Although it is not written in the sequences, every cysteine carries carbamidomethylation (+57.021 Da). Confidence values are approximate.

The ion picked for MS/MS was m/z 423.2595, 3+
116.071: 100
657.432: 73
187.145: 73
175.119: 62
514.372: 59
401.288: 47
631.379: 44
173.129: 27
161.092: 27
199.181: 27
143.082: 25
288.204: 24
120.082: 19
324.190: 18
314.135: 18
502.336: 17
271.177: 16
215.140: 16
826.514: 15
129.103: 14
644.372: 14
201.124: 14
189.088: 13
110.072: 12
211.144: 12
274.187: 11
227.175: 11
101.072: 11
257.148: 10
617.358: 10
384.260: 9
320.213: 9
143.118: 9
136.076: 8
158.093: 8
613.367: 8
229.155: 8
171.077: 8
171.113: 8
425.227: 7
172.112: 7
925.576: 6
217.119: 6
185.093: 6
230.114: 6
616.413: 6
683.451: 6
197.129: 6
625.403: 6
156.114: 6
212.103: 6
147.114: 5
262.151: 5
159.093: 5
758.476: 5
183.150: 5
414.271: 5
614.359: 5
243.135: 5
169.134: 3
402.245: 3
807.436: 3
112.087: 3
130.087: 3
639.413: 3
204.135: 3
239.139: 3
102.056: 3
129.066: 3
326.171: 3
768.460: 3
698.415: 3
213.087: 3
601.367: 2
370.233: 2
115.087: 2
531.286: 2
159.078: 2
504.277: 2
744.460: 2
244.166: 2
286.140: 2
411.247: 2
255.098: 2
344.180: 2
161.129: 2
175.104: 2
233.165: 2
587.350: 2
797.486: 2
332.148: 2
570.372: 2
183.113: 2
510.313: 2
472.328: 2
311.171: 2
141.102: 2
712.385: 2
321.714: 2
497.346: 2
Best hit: LGATVE[+14.0157]LRPLGK
Posterior probability: 40%
Marked peaks:
y1	147.11
y2	204.14
y4	414.27
y5	570.37
y6	683.45
y7	826.51
y8	925.58
b2	171.11
b7	698.42
y1-H2O	129.10
y1-NH3	130.09
a2	143.12
R-NH3 immonium	112.09

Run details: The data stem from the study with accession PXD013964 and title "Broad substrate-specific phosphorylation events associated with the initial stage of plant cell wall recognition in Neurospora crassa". Biological source: Neurospora crassa. Recorded for this sample: strain: FGSC 2489; genotype: wild type; medium: Vogel's salts, pre-grown on 2% sucrose; treatment: cellobiose; dose: 0.5%; time: 2 minute. Digestion was done with trypsin. Measurements were performed with Q Exactive as the instrument.